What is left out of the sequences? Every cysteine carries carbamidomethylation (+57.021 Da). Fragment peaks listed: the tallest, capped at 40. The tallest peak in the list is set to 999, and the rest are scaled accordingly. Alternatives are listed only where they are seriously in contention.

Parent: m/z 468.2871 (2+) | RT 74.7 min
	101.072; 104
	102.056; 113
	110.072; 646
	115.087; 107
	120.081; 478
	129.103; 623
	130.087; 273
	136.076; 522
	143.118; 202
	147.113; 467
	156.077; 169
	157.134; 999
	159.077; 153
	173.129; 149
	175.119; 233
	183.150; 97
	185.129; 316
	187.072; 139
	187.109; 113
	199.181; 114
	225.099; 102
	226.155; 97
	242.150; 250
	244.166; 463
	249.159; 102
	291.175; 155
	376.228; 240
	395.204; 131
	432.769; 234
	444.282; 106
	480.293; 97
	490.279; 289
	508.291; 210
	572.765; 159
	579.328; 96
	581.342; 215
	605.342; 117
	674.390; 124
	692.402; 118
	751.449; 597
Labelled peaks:
157.134 a2
110.072 immonium H
129.103 y1-H2O
751.449 y7
147.113 y1
244.166 y2
185.129 b2
130.087 y1-NH3
242.150 b3
376.228 y7++
432.769 y8++
581.342 y5
291.175 y5++
395.204 int(GLHS)
444.282 y4
225.099 int(HS)
226.155 y2-H2O
579.328 b6
Match: ALGLHSLPK, probability 99%
PTMs: none
Theoretical neutral mass: 934.5600 Da
Mass error: -0.4 ppm
Intensity explained: 61%
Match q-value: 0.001
Protein: MAX gene-associated protein (MGA, A0A8V0ZDP0)
Protein positions: 2556-2564
Protein's organism: Gallus gallus
Precursor neutral mass: 934.560 Da
Order not fixed by the main ion series: none

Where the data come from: The peptides come from proteins digested with trypsin. MS instrument: Q Exactive | fragmentation: HCD.